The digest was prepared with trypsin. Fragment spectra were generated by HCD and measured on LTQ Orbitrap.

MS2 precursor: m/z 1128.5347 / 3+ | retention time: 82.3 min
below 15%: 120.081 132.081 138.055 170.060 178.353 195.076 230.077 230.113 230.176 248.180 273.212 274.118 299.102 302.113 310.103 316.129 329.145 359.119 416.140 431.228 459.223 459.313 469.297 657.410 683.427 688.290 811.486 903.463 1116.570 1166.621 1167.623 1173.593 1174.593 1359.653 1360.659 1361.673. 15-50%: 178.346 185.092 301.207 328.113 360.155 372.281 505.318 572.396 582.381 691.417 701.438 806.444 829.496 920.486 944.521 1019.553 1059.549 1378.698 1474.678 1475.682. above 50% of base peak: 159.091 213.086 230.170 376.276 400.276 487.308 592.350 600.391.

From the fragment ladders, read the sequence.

The neutral mass is 3382.582 Da for the 3+ precursor at m/z 1128.5347.

y series (read from the C-terminus; start 19.018, water plus a proton):
y1 376.276: +357.258 = K(+229.16)
y2 505.318: +129.042 = E
y3 592.350: +87.032 = S
y4 691.417: +99.067 = V
y5 806.444: +115.027 = D
y6 920.486: +114.042 = N
y7 1019.553: +99.067 = V
y8 1166.621: +147.068 = F
y10 1378.698: +212.077 = a gap, perhaps D + P
Gap from the last y ion to MH+: 2004.89 = an open gap

From a start of one proton (1.007), the b ions read from the N-terminal end:
b1 301.207: +300.200 = A with the terminal +229.16
b2 400.276: +99.069 = V
b3 487.308: +87.032 = S
b4 600.391: +113.083 = L/I
b5 701.438: +101.047 = T
b6 829.496: +128.058 = Q
b7 944.521: +115.025 = D
b8 1059.549: +115.028 = D
b9 1116.570: +57.021 = G
b10 1173.593: +57.023 = G
b(n) 1359.653: +186.060 = a gap, perhaps W, or A + D, or E + G
b(n) 1474.678: +115.025 = D

Joining the ladders at b 1474.678 and y 1378.698: 531.22 = an open gap

What the steps support is (tmt)-AVSLTQDDGG<gap 186.060>D<gap 531.22><gap 212.077>FVNDVSEK(tmt); they leave the rest open. L stands for leucine or isoleucine, which have the same mass.

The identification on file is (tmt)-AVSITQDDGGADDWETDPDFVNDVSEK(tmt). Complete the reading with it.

186.060: AD, 186.064 by calculation
531.22: WETD, 531.197 by calculation
212.077: PD, 212.080 by calculation
Calculated mass 3382.573 Da; observed 3382.582 Da.

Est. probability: 99%
What each peak is: 120.08 Imm-F, 159.09 Imm-W, 185.09 DP-CO internal, 213.09 DP internal, 230.08 ND internal, 230.11 TQ internal, 230.17 cleaved tag, 273.21 a1, 274.12 DW-CO internal, 301.21 b1, 302.11 DW internal, 316.13 WE internal, 328.11 DPD internal, 329.15 VND internal, 359.12 QDD internal, 360.16 PDF internal, 372.28 a2, 376.28 y1, 400.28 b2, 416.14 QDDG internal, 459.22 PDFV internal, 459.31 a3, 469.30 b3-H2O, 487.31 b3, 505.32 y2, 572.40 a4, 582.38 b4-H2O, 592.35 y3, 600.39 b4, 683.43 b5-H2O, 688.29 PDFVND internal, 691.42 y4, 701.44 b5, 806.44 y5, 811.49 b6-H2O, 829.50 b6, 903.46 y6-NH3, 920.49 y6, 944.52 b7, 1019.55 y7, 1059.55 b8, 1116.57 b9, 1166.62 y8, 1167.62 y8 isotope, 1173.59 b10, 1174.59 b10 isotope, 1359.65 b12, 1360.66 b12 isotope, 1361.67 y10-NH3, 1378.70 y10, 1474.68 b13, 1475.68 b13 isotope